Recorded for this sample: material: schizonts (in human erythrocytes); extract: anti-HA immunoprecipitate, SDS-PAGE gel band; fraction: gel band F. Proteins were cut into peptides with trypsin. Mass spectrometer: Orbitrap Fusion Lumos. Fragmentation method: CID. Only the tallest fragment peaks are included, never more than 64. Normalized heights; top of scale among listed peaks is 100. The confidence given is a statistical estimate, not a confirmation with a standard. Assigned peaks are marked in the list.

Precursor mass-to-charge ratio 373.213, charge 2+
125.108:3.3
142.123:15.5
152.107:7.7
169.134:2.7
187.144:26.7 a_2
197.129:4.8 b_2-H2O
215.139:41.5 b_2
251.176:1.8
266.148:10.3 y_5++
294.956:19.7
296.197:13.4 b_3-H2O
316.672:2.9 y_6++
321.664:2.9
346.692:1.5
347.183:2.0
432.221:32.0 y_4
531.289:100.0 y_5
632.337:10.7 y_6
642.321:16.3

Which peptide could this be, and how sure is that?
LTVGNNK
Probability correct: 0.90
Other possibilities: none close